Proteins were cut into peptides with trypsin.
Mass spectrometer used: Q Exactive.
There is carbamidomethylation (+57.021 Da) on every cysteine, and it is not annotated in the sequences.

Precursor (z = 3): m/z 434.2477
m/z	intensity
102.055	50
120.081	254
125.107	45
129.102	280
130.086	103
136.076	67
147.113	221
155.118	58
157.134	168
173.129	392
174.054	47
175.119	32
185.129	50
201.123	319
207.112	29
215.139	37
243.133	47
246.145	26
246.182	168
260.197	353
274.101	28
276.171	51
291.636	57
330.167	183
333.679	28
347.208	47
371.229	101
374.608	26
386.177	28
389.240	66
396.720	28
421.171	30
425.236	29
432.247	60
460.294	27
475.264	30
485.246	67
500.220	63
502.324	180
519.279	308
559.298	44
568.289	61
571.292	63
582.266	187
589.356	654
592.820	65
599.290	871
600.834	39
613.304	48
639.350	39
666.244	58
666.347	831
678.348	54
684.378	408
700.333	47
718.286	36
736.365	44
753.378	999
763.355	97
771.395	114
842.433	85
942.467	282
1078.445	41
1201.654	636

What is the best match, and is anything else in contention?
VNRDNISLEIK
Reliability: 99%
Alternatives: none

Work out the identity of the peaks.
mz,ion
102.055,imm(E)
129.102,y1-H2O
130.086,y1-NH3
147.113,y1
260.197,y2
291.636,b5-NH3++
330.167,int. SLE
371.229,y3-H2O
386.177,int. NRD
389.240,y3
485.246,b4
500.220,int. NRDN
502.324,y4
571.292,a5
582.266,b5-NH3
589.356,y5
592.820,y10-NH3++
599.290,b5
1201.654,y10

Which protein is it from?
Transcription termination/antitermination protein NusA (nusA, P37430, Salmonella typhimurium), residues 145 to 155; it is shared, with other genes numbering 4.

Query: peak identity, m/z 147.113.
m/z 147.113 is labelled y1, which refers to the last residue (K), charge 1+.